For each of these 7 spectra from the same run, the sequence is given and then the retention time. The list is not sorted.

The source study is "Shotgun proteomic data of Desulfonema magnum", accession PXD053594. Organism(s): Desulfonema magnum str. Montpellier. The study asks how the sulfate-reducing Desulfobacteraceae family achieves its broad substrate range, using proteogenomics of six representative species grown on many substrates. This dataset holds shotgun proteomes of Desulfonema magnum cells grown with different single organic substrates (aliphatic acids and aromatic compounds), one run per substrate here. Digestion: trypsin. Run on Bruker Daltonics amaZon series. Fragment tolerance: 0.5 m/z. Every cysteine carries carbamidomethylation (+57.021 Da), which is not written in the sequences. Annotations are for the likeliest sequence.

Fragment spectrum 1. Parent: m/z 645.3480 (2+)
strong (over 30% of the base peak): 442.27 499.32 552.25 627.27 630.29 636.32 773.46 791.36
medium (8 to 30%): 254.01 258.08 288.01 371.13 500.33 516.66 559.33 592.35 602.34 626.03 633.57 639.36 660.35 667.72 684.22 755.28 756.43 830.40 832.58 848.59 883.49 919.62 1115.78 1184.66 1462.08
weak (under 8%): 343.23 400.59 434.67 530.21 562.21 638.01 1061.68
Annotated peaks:
| m/z | ion |
|---|---|
| 288.01 | y2 |
| 442.27 | y4 |
| 499.32 | y5 |
| 630.29 | y6 |
| 832.58 | y8 |
| 919.62 | y9 |
| 516.66 | y10 2+ |
| 552.25 | y11 2+ |
| 258.08 | b3 |
| 371.13 | b4 |
| 559.33 | b6 |
| 660.35 | b7 |
| 791.36 | b8 |
| 848.59 | b9 |
| 1115.78 | b12 |
| 1184.66 | y12-H2O |
| 773.46 | b8-H2O |
| 830.40 | b9-H2O |
| 343.23 | a4 |
| 636.32 | prec-H2O 2+ |
| 500.33 | y5 13C |
Possible sequences: {"SVAISTTMGPGIR": "99%"}
Eluted at 80.0 min

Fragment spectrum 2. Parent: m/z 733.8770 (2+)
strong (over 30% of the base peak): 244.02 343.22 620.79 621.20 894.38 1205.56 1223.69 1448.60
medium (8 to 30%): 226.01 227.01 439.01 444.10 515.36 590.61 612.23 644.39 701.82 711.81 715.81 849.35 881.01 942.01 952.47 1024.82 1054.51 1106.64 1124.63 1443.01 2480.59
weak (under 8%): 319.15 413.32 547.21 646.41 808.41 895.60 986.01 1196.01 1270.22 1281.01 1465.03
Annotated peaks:
| m/z | ion |
|---|---|
| 244.02 | y2 |
| 343.22 | y3 |
| 444.10 | y4 |
| 515.36 | y5 |
| 644.39 | y6 |
| 894.38 | y8 |
| 1054.51 | y9 |
| 620.79 | y10 2+ |
| 413.32 | b3 |
| 952.47 | b7 |
| 1124.63 | b9 |
| 1223.69 | b10 |
| 226.01 | y2-H2O |
| 439.01 | y8-H2O 2+ |
| 1106.64 | b9-H2O |
| 1205.56 | b10-H2O |
| 227.01 | b2 or y2-NH3 |
Possible sequences: {"LLWCYSEATVPK": "99%"}
Eluted at 108.4 min

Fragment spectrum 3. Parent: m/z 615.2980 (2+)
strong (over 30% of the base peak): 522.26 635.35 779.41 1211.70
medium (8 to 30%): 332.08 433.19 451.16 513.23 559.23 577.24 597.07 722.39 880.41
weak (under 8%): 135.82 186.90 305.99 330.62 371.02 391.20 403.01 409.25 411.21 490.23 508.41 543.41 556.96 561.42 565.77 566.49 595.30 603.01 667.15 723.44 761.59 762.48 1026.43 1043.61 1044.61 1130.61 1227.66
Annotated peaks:
| m/z | ion |
|---|---|
| 409.25 | y3 |
| 635.35 | y5 |
| 722.39 | y6 |
| 779.41 | y7 |
| 880.41 | y8 |
| 1043.61 | y9 |
| 522.26 | y9 2+ |
| 1130.61 | y10 |
| 565.77 | y10 2+ |
| 451.16 | b4 |
| 508.41 | b5 |
| 595.30 | b6 |
| 391.20 | y3-H2O |
| 1026.43 | y9-NH3 |
| 513.23 | y9-H2O 2+ |
| 332.08 | b3-H2O |
| 433.19 | b4-H2O |
| 490.23 | b5-H2O |
| 577.24 | b6-H2O |
| 723.44 | y6 13C |
| 1044.61 | y9 13C |
Possible sequences: {"VSYTGSPESFR": "99%"}
Eluted at 59.6 min

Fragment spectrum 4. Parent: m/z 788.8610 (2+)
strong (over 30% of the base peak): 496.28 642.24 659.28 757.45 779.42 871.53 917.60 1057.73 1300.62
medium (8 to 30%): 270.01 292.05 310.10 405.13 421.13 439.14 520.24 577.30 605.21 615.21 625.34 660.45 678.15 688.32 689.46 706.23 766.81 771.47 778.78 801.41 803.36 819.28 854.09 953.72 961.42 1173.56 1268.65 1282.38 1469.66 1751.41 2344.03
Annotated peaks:
| m/z | ion |
|---|---|
| 310.10 | y2 |
| 439.14 | y3 |
| 496.28 | y4 |
| 659.28 | y5 |
| 871.53 | y7 |
| 1057.73 | y9 |
| 1300.62 | y11 |
| 405.13 | b3 |
| 520.24 | b4 |
| 577.30 | b5 |
| 706.23 | b6 |
| 819.28 | b7 |
| 292.05 | y2-H2O |
| 421.13 | y3-H2O |
| 688.32 | b6-H2O |
| 689.46 | b6-NH3 |
| 801.41 | b7-H2O |
| 642.24 | y5-NH3 or y11-H2O 2+ |
| 779.42 | prec-H2O 2+ |
| 660.45 | y5 13C |
Possible sequences: {"YIQDGEIVYGEYK": "99%"}
Eluted at 89.5 min

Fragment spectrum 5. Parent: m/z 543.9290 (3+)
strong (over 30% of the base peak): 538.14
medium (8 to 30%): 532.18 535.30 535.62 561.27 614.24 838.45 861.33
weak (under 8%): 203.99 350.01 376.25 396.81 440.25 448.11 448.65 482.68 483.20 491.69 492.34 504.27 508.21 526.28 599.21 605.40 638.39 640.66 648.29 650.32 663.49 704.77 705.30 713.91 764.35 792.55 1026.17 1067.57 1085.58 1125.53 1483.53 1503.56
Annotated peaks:
| m/z | ion |
|---|---|
| 203.99 | y2 |
| 504.27 | y5 |
| 561.27 | y6 |
| 648.29 | y7 |
| 792.55 | y9 |
| 396.81 | y9 2+ |
| 440.25 | y10 2+ |
| 638.39 | b7 |
| 376.25 | b8 2+ |
| 838.45 | b9 |
| 448.11 | b10 2+ |
| 491.69 | b11 2+ |
| 535.30 | b12 2+ |
| 614.24 | b14 2+ |
| 713.91 | b16 2+ |
| 1483.53 | b17 |
| 861.33 | y10-H2O |
| 482.68 | b11-H2O 2+ |
| 526.28 | b12-H2O 2+ |
| 605.40 | b14-H2O 2+ |
| 704.77 | b16-H2O 2+ |
| 538.14 | prec-H2O 3+ |
Possible sequences: {"MGHAGAIISGSSGTAQGK": "99%"}
Eluted at 34.4 min

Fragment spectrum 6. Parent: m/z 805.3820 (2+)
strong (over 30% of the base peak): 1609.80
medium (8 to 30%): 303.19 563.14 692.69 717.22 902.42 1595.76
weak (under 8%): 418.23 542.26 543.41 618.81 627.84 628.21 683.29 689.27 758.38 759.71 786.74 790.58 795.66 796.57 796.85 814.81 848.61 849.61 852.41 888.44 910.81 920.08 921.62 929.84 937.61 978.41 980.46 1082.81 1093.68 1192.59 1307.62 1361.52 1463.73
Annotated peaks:
| m/z | ion |
|---|---|
| 303.19 | y2 |
| 418.23 | y3 |
| 758.38 | y6 |
| 921.62 | y7 |
| 563.14 | y9 2+ |
| 627.84 | y10 2+ |
| 692.69 | y11 2+ |
| 542.26 | b5 |
| 689.27 | b6 |
| 852.41 | b7 |
| 980.46 | b8 |
| 1093.68 | b9 |
| 1192.59 | b10 |
| 1307.62 | b11 |
| 1463.73 | b12 |
| 796.57 | prec-H2O 2+ |
Possible sequences: {"[Gln->pyro-Glu]-QDEEGFYQIVDRK": "99%"}
Eluted at 107.5 min

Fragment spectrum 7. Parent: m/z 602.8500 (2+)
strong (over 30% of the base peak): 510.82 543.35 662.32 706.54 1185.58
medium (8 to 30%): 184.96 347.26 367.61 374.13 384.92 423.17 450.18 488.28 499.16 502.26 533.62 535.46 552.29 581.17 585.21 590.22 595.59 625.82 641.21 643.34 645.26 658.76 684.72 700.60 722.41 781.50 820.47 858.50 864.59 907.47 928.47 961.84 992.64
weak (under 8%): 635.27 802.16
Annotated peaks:
| m/z | ion |
|---|---|
| 347.26 | y3 |
| 543.35 | y5 |
| 706.54 | y6 |
| 820.47 | y7 |
| 907.47 | y8 |
| 510.82 | y9 2+ |
| 662.32 | b6 |
| 858.50 | b8 |
| 645.26 | b6-NH3 |
Possible sequences: {"AILSNYPVATR": "99%"}
Eluted at 75.5 min